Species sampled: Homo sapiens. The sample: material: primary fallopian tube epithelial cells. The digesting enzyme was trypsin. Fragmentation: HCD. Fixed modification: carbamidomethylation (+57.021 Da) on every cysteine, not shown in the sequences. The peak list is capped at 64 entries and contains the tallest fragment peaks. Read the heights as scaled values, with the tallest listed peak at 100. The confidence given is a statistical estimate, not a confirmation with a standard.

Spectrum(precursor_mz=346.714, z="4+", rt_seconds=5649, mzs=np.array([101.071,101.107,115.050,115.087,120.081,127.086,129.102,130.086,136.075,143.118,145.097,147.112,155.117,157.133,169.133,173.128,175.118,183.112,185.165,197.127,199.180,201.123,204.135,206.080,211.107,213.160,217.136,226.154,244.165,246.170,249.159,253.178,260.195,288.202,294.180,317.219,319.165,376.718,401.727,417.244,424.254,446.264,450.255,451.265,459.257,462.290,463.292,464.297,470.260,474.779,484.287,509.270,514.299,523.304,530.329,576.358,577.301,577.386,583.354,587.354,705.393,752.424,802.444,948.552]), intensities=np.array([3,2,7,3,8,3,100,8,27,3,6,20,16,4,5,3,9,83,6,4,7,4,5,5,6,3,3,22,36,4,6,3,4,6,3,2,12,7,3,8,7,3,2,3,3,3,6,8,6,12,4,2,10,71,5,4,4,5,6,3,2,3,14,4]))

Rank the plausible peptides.
LPKPPVGPKPEPK 99%

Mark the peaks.
mz,ion
101.107,K immonium
129.102,y1-18
130.086,y1-17
147.112,y1
226.154,y2-18
244.165,y2
294.180,y11^4+
376.718,y7^2+
417.244,y8-18^2+
424.254,y12^3+
470.260,y4
474.779,y9^2+
514.299,y10-18^2+
523.304,y10^2+
587.354,y11^2+
752.424,y7
948.552,y9